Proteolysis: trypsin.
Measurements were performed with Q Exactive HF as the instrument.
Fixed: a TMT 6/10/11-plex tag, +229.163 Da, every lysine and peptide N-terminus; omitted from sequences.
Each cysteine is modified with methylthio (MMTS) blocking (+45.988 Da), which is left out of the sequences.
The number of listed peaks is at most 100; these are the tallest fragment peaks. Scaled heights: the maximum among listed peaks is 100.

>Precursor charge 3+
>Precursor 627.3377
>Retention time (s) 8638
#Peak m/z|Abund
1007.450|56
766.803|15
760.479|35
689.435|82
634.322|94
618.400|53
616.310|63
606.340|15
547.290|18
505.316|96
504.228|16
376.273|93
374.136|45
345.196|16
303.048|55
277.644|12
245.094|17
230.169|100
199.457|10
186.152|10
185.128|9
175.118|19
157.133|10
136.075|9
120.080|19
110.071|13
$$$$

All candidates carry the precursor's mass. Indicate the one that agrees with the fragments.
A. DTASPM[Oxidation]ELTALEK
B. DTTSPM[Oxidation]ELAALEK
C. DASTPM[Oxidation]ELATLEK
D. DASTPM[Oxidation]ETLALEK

(B)

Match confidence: high
Peak labels:
157.13,LA-CO internal
185.13,LA internal
230.17,tag ion
245.09,PM[Oxidation] internal
345.20,b1
374.14,PM[Oxidation]E internal
376.27,y1
505.32,y2
547.29,b3
616.31,b4-H2O
618.40,y3
634.32,b4
689.44,y4
760.48,y5
1007.45,b7